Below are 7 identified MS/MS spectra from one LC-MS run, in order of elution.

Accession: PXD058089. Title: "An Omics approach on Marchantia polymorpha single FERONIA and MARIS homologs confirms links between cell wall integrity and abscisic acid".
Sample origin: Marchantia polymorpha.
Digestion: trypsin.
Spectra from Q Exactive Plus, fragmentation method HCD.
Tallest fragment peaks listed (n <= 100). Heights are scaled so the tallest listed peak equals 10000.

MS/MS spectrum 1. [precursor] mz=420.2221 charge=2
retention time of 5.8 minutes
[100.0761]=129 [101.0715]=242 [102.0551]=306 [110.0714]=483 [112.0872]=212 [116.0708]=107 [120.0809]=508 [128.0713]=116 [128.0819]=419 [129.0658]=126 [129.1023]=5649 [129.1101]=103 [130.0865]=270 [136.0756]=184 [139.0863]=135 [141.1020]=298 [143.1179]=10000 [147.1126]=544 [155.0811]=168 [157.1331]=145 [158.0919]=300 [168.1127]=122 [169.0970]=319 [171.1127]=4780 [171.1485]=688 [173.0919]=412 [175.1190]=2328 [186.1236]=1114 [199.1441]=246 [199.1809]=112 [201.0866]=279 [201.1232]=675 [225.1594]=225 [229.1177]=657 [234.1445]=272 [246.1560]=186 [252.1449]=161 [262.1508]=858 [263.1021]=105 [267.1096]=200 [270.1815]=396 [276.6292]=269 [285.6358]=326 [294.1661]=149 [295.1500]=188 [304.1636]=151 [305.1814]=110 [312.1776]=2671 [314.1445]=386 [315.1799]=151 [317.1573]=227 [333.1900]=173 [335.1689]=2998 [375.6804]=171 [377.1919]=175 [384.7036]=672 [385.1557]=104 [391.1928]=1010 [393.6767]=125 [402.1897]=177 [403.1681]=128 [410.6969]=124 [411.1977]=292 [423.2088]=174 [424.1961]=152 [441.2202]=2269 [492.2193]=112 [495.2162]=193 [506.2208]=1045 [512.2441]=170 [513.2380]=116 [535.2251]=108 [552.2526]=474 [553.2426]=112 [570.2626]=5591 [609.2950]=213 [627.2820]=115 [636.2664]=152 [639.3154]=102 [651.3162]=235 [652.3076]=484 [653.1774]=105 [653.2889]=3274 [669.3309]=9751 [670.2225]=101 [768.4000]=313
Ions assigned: {"102.0551": "imm E", "110.0714": "imm H", "112.0872": "imm R-17", "143.1179": "a2", "158.0919": "y1-17", "171.1127": "b2", "171.1485": "VV-28 internal", "175.1190": "y1", "199.1441": "VV internal", "201.1232": "VE-28 internal", "229.1177": "VE internal", "267.1096": "EH internal", "270.1815": "b3", "276.6292": "y4-18(2+)", "285.6358": "y4(2+)", "294.1661": "y2-18", "295.1500": "y2-17", "312.1776": "y2", "335.1689": "y5(2+)", "384.7036": "y6(2+)", "423.2088": "y3-18", "424.1961": "y3-17", "441.2202": "y3", "495.2162": "VEEH internal", "552.2526": "y4-18", "570.2626": "y4", "651.3162": "y5-18", "652.3076": "y5-17", "669.3309": "y5", "768.4000": "y6"}
First choice: AVVEEHR
Posterior probability: 99%
Competing matches: none
Chemical formula: C35H58N12O12 | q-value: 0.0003 | Protein match: CBS domain-containing protein (AXG93_4751s1240, A0A176VE52)
Another precursor seems to contribute: GKFDESR, charge 2, m/z 419.71; its peaks: b2 186.1236, y2 262.1508, b3 333.1900, y3 391.1928, y4 506.2208, y5 653.2889

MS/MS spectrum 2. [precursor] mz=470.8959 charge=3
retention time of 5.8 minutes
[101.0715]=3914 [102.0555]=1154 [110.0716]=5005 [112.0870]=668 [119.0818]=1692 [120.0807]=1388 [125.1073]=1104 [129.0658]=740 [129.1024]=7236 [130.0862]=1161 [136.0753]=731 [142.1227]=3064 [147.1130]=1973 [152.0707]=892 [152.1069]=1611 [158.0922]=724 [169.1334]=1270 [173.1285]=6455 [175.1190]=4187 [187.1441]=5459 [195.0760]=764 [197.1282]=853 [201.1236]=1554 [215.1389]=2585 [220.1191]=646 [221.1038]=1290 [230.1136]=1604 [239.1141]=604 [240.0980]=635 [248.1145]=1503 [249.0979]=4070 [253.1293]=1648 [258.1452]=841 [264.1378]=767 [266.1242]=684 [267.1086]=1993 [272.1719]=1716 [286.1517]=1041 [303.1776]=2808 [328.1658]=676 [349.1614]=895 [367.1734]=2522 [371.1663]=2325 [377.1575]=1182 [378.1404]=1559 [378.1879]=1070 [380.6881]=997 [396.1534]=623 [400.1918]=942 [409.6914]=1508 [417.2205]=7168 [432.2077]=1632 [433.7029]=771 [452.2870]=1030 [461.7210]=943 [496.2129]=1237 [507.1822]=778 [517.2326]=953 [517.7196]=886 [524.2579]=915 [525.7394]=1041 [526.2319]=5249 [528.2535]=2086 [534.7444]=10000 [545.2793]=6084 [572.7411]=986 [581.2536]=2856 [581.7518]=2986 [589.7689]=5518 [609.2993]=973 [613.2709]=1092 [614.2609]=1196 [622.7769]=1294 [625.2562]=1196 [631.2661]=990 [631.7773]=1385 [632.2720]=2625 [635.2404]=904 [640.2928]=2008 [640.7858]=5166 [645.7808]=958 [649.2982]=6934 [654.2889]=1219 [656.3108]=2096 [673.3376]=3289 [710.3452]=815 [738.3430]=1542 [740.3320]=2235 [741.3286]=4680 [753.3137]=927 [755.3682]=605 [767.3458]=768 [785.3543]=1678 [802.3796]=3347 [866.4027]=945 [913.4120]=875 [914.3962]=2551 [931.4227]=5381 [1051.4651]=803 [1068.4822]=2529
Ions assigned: {"101.0715": "imm Q", "102.0555": "imm E", "110.0716": "imm H", "112.0870": "imm R-17", "158.0922": "y1-17", "175.1190": "y1", "187.1441": "a2", "197.1282": "b2-18", "215.1389": "b2", "230.1136": "TQ internal", "239.1141": "HE-28 internal", "249.0979": "HE-18 internal", "266.1242": "QH internal", "267.1086": "HE internal", "286.1517": "y2-17", "303.1776": "y2", "349.1614": "TQH-18 internal", "367.1734": "TQH internal", "371.1663": "QQN internal", "378.1404": "HEE-18 internal", "396.1534": "HEE internal", "400.1918": "y3-17", "417.2205": "y3", "433.7029": "b7(2+)", "496.2129": "TQHE internal", "525.7394": "y8-18(2+)", "526.2319": "y8-17(2+)", "528.2535": "y4-17", "534.7444": "y8(2+)", "545.2793": "y4", "589.7689": "y9-18(2+)", "609.2993": "b5", "640.2928": "y10-18(2+)", "640.7858": "y10-17(2+)", "649.2982": "y10(2+)", "656.3108": "y5-17", "673.3376": "y5", "710.3452": "a6", "738.3430": "b6", "785.3543": "y6-17", "802.3796": "y6", "866.4027": "b7", "913.4120": "y7-18", "914.3962": "y7-17", "931.4227": "y7", "1051.4651": "y8-17", "1068.4822": "y8"}
First choice: LTQHEEQQNQR
Posterior probability: 99%
Competing matches: none
Chemical formula: C56H91N21O22 | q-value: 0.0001

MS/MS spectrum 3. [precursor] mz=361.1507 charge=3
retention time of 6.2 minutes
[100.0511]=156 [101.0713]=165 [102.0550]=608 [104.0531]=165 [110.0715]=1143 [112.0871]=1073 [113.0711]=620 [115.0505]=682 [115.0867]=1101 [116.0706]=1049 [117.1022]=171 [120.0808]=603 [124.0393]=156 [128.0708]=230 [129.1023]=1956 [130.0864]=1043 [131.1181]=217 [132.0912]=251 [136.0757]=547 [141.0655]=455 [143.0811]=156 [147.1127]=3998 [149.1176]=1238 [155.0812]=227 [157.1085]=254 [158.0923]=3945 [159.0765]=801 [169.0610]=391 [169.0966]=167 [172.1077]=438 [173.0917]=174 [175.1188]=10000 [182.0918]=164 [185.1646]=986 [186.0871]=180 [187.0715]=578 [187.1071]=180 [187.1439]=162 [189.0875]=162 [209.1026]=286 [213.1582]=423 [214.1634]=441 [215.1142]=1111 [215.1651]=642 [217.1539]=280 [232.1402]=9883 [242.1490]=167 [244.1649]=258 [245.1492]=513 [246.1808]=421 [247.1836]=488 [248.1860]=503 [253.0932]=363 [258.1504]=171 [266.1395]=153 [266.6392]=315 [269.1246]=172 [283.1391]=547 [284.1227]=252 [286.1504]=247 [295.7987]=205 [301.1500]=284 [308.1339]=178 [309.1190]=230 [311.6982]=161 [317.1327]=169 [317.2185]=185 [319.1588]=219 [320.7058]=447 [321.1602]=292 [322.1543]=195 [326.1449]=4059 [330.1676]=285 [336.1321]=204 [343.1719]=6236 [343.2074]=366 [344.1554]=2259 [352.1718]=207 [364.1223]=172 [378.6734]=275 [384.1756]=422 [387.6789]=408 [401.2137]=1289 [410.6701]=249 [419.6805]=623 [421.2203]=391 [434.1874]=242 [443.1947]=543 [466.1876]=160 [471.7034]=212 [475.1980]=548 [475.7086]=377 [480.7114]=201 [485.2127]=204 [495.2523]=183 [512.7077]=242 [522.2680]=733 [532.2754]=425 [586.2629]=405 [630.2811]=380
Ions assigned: {"102.0550": "imm E", "104.0531": "imm M", "110.0715": "imm H", "112.0871": "imm R-17", "115.0505": "b2", "136.0757": "imm Y", "157.1085": "y1-18", "158.0923": "y1-17", "175.1188": "y1", "322.1543": "y2", "387.6789": "y6-64(2+)", "410.6701": "y6-18(2+)", "419.6805": "y6(2+)", "421.2203": "y3-64", "475.1980": "y7-18(2+)", "480.7114": "y8-64(2+)", "485.2127": "y3", "512.7077": "y8(2+)", "522.2680": "y4-64", "586.2629": "y4"}
First choice: GGEDHTYM(+15.99)R
Posterior probability: 99%
Competing matches: none
Chemical formula: C43H64N14O17S | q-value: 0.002 | Protein match: Diacylglycerol kinase (AXG93_3256s1400, A0A176VKG7)

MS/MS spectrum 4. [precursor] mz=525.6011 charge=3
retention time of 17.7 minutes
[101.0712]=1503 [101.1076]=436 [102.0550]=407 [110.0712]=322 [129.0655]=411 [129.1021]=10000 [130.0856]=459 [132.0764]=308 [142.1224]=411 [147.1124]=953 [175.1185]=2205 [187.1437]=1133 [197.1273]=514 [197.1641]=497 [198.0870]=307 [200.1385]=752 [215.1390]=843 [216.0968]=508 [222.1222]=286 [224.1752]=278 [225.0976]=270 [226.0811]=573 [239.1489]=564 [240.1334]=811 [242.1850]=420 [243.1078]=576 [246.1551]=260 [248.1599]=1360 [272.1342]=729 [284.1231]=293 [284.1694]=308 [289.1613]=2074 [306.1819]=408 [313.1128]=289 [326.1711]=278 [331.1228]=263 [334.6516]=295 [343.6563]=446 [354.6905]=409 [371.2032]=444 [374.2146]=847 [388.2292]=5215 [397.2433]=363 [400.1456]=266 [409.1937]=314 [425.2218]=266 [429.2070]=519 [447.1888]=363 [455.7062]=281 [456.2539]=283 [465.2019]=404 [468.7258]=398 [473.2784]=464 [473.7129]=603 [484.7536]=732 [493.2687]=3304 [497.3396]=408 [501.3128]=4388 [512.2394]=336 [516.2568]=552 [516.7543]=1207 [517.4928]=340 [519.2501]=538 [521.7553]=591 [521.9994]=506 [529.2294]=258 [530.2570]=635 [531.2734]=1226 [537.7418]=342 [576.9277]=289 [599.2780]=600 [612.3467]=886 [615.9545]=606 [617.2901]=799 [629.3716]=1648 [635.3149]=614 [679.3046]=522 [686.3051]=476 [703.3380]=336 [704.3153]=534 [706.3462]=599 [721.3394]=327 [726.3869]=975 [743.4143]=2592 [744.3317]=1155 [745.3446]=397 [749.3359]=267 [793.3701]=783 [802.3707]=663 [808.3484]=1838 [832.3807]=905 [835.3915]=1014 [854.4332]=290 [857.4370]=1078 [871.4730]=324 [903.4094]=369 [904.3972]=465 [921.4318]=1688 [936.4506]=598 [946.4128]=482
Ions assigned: {"101.0712": "imm Q", "101.1076": "imm K", "175.1185": "y1", "200.1385": "b2", "239.1489": "b3-18", "240.1334": "b3-17", "272.1342": "y2-17", "289.1613": "y2", "331.1228": "GGDT internal", "343.6563": "b8-18(2+)", "371.2032": "y3-17", "388.2292": "y3", "429.2070": "b5", "465.2019": "b10-17(2+)", "473.7129": "b10(2+)", "501.3128": "y4", "512.2394": "b6-18", "529.2294": "b11-17(2+)", "530.2570": "b6", "537.7418": "b11(2+)", "599.2780": "b7-18", "612.3467": "y5-17", "617.2901": "b7", "629.3716": "y5", "686.3051": "b8-18", "704.3153": "b8", "726.3869": "y6-17", "743.4143": "y6", "832.3807": "b9", "871.4730": "y7", "946.4128": "b10"}
First choice: AKGGDTSSQNQLVNR
Posterior probability: 98%
Competing matches: none
Chemical formula: C62H107N23O25 | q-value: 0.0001
Another precursor seems to contribute: KQFDPADTK, charge 2, m/z 525.27; its peaks: y1 147.1124, y2 248.1599, y5 531.2734, y7 793.3701, b7 802.3707, y8 921.4318

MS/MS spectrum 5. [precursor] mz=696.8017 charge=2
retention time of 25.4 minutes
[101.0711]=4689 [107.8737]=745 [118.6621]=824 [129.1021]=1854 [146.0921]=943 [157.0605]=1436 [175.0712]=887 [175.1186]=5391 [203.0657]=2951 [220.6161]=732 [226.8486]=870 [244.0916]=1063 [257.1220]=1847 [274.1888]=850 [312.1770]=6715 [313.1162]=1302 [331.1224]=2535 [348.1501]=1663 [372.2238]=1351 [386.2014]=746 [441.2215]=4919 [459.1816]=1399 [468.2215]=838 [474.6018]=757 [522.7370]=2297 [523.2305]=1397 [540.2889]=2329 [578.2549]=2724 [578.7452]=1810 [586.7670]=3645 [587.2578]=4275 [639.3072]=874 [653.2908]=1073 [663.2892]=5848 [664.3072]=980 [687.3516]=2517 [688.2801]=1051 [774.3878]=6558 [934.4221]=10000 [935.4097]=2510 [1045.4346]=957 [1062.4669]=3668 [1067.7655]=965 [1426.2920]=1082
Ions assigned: {"101.0711": "imm Q", "175.0712": "a2", "175.1186": "y1", "203.0657": "b2", "244.0916": "DQ internal", "257.1220": "QQ internal", "312.1770": "y2", "313.1162": "b3-18", "331.1224": "b3", "441.2215": "y3", "459.1816": "b4", "522.7370": "y8-18(2+)", "523.2305": "y8-17(2+)", "540.2889": "y4", "586.7670": "y9-18(2+)", "587.2578": "y9-17(2+)", "653.2908": "y10(2+)", "687.3516": "y5", "688.2801": "p-17(2+)", "774.3878": "y6", "934.4221": "y7", "1045.4346": "y8-17", "1062.4669": "y8"}
First choice: SDQQC(+57.02)SFVEHR
Posterior probability: 99%
Competing matches: none
Chemical formula: C56H85N19O21S | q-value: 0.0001

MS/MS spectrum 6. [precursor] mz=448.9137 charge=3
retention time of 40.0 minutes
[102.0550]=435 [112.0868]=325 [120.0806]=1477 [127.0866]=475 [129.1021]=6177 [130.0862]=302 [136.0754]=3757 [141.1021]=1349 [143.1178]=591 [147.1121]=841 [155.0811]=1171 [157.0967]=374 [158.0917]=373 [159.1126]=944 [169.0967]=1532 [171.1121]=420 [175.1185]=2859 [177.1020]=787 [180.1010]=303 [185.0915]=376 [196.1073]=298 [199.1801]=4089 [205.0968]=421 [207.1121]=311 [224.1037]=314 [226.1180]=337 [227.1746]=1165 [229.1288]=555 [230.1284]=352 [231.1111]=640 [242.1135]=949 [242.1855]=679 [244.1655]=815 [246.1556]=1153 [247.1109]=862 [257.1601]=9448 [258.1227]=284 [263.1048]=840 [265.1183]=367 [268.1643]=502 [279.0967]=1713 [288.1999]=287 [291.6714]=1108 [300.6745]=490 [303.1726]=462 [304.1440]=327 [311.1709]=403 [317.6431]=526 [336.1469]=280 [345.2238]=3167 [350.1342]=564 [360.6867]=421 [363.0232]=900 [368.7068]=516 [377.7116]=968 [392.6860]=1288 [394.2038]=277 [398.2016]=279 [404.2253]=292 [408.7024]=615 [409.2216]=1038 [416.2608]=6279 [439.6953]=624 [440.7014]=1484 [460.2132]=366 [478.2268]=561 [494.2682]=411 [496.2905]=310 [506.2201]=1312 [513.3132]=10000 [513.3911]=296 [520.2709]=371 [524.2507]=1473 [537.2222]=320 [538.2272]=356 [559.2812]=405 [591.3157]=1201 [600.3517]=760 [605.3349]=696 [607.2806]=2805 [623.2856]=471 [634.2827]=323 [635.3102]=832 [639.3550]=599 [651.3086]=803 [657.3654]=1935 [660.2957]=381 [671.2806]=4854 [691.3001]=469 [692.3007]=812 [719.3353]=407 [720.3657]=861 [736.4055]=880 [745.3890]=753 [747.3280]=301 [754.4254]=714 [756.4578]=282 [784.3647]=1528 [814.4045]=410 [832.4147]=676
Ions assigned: {"112.0868": "imm R-17", "127.0866": "PG-28 internal", "136.0754": "imm Y", "141.1021": "AP-28 internal", "143.1178": "AV-28 internal", "155.0811": "PG internal", "157.0967": "SP-28 internal", "158.0917": "y1-17", "169.0967": "AP internal", "171.1121": "AV internal", "175.1185": "y1", "185.0915": "SP internal", "224.1037": "PGS-18 internal", "226.1180": "APG internal", "229.1288": "y2-17", "242.1135": "PGS internal", "242.1855": "b2", "246.1556": "y2", "257.1601": "y5(2+)", "268.1643": "PAV internal", "279.0967": "YD internal", "291.6714": "y6-18(2+)", "300.6745": "y6(2+)", "345.2238": "y3", "350.1342": "YDA internal", "368.7068": "y8-18(2+)", "377.7116": "y8(2+)", "404.2253": "y9-18(2+)", "416.2608": "y4", "478.2268": "KYDA internal", "496.2905": "y5-17", "513.3132": "y5", "520.2709": "b4", "591.3157": "b5", "600.3517": "y6", "639.3550": "y7-18", "657.3654": "y7", "736.4055": "y8-18", "745.3890": "b7", "754.4254": "y8", "814.4045": "b8-18", "832.4147": "b8"}
First choice: IKYDAPGSPAVAR
Posterior probability: 99%
Competing matches: none
Chemical formula: C60H97N17O18 | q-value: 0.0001 | Protein match: Extradiol ring-cleavage dioxygenase class III enzyme subunit B domain-containing protein (AXG93_4273s1240, A0A176VEQ1)

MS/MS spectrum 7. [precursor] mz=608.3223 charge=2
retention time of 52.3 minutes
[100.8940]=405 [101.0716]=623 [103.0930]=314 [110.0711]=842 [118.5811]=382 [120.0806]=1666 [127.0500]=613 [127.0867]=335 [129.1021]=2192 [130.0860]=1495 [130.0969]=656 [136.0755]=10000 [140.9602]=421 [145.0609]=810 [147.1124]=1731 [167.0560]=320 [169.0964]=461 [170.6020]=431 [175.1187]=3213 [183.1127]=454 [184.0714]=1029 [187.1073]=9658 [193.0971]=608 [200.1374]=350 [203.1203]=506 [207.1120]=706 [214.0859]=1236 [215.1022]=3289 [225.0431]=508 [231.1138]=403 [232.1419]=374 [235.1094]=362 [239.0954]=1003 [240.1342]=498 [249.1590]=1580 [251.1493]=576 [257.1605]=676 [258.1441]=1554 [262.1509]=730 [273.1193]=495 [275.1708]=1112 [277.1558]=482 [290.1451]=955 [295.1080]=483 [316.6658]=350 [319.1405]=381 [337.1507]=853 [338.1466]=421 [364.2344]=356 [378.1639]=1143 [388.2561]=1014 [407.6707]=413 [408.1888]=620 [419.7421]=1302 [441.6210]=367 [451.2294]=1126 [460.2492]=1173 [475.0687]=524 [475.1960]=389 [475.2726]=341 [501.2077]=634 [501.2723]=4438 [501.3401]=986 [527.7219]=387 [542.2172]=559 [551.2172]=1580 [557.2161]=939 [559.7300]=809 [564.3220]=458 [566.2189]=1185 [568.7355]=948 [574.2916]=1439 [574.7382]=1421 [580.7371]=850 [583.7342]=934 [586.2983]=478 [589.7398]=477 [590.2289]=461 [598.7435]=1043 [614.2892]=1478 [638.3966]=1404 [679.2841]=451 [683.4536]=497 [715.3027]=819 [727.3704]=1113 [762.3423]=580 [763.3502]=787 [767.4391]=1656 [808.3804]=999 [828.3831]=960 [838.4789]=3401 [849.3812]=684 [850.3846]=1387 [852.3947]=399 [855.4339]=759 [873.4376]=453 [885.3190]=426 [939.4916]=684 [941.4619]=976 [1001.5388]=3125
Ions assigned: {"101.0716": "imm Q", "110.0711": "imm H", "129.1021": "y1-18", "130.0860": "y1-17", "136.0755": "imm Y", "147.1124": "y1", "187.1073": "a2", "207.1120": "YA-28 internal", "215.1022": "b2", "235.1094": "YA internal", "251.1493": "HL internal", "257.1605": "y2-18", "258.1441": "y2-17", "275.1708": "y2", "338.1466": "AEH internal", "364.2344": "HLI internal", "378.1639": "b3", "388.2561": "y3", "419.7421": "y7(2+)", "451.2294": "AEHL internal", "501.2077": "YAEH internal", "501.2723": "y8(2+)", "501.3401": "y4", "638.3966": "y5", "715.3027": "b6", "767.4391": "y6", "828.3831": "b7", "838.4789": "y7", "941.4619": "b8", "1001.5388": "y8"}
First choice: DVYAEHLIQK
Posterior probability: 99%
Competing matches: none
Chemical formula: C55H86N14O17 | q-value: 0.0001